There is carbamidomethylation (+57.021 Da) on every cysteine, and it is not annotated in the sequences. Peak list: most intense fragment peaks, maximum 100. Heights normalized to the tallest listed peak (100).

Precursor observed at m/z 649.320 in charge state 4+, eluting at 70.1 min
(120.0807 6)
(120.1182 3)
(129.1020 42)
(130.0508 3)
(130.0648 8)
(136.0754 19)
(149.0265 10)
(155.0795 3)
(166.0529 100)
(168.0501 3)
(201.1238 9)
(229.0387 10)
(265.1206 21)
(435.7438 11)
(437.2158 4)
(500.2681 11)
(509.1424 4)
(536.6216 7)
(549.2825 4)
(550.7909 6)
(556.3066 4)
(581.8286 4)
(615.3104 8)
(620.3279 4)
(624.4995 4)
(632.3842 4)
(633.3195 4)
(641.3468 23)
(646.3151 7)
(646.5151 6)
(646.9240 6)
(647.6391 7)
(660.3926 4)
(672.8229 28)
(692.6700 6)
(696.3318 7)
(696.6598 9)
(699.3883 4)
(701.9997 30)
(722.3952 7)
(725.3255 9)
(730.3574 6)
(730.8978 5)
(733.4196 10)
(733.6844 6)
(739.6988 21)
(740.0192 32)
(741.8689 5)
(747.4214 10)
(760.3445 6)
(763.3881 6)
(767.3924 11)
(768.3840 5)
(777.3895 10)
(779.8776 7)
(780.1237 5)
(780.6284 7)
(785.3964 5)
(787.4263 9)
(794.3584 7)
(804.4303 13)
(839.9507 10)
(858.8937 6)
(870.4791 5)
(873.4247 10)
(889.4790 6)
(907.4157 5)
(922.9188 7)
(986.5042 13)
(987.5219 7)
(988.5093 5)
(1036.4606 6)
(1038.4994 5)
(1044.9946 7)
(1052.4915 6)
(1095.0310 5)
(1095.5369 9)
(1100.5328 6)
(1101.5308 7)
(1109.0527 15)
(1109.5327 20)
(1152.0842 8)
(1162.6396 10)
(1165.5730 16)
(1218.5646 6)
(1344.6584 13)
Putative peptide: KYQLSIHETEDPNDNRYLLVM[Oxidation]
Assignment confidence: 99%
Close rivals: none found
Formula: C113H176N30O38S | Calculated monoisotopic mass: 2593.2483 Da | Explained intensity: 43% | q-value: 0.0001 | From protein: Sodium/potassium-transporting ATPase subunit alpha-3 (ATP1A3, P13637) | Location: 477-497 | Protein's organism: Homo sapiens | Measured neutral mass: 2593.251 Da | Residues whose order the peaks leave open: K1-Y2, Q3-S5, P12-R16
Ions assigned: 166.05 -> y1; 265.12 -> y2; 768.38 -> y19 3+; 620.33 -> b5; 733.42 -> b6; 870.48 -> b7; 435.74 -> b7 2+; 500.27 -> b8 2+; 550.79 -> b9 2+; 615.31 -> b10 2+; 1344.66 -> b11; 672.82 -> b11 2+; 647.64 -> b16 3+; 1052.49 -> b17 2+; 702.00 -> b17 3+; 1109.05 -> b18 2+; 739.70 -> b18 3+; 1165.57 -> b19 2+; 777.39 -> b19 3+; 201.12 -> y2-CH4SO; 922.92 -> y15-NH3 2+; 1100.53 -> b18-NH3 2+; 633.32 -> precursor-CH4SO 4+; 136.08 -> Imm-Y

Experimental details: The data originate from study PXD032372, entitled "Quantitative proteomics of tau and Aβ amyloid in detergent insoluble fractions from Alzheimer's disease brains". Material from Homo sapiens was analysed. Sample conditions: material: frontal cortex; clinical group: Alzheimer's disease. The digesting enzyme was Lys-N. Fragmentation by HCD; spectra measured on Orbitrap Eclipse.